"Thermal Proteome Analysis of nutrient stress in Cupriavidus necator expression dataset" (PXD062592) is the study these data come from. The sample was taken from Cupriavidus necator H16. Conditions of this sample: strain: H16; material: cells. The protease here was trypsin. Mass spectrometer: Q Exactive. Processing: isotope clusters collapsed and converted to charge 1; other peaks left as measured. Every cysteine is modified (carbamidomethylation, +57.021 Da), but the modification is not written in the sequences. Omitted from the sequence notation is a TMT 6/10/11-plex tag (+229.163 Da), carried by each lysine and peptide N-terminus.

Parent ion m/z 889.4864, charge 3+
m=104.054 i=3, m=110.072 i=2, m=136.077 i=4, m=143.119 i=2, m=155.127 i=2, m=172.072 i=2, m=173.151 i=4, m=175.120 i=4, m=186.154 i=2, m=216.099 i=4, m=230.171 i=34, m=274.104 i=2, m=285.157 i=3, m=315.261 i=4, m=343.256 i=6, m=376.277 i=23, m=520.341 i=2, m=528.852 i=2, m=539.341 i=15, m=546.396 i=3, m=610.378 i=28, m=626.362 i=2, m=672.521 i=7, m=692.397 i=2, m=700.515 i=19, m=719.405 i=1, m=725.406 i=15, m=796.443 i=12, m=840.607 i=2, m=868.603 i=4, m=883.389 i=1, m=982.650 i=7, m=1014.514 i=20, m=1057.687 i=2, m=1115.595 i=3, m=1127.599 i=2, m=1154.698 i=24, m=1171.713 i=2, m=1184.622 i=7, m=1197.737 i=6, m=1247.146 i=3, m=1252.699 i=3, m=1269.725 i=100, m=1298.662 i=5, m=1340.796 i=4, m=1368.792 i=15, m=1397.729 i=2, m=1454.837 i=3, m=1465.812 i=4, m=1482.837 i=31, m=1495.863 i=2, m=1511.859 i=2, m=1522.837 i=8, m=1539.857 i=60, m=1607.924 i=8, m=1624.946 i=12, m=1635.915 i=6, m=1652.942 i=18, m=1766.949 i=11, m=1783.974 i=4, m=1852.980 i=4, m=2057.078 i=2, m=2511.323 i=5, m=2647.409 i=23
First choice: LKPANGDDVNGLMSADAYK 99%
PTMs: only the fixed ones; Theoretical neutral mass: 2665.4354 Da; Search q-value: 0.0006; Organism: Cupriavidus necator; Observed mass: 2665.437 Da; Order taken from the database: P3-A4
Annotated peaks:
y(1)	376.277
y(2)	539.341
y(3)	610.378
y(4)	725.406
y(5)	796.443
y(7)	1014.514
y(8)	1127.599
y(9)	1184.622
y(10)	1298.662
y(11)	1397.729
b(1)	343.256
b(2)	700.515
b(4)	868.603
b(5)	982.650
b(6) 2+	520.341
b(7)	1154.698
b(8)	1269.725
b(9)	1368.792
b(10)	1482.837
b(11)	1539.857
b(12)	1652.942
b(13)	1783.974
b(16)	2057.078
b(8)-NH3	1252.699
b(8)-H2O 2+	626.362
b(10)-NH3	1465.812
b(11)-NH3	1522.837
b(12)-NH3	1635.915
b(13)-NH3	1766.949
a(1)	315.261
a(2)	672.521
a(4)	840.607
a(9)	1340.796
a(10)	1454.837
a(11)	1511.859
a(12)	1624.946
int. NG	172.072
int. SAD	274.104
int. NGL	285.157
Imm-M	104.054
Imm-Y	136.077
intact tag	230.171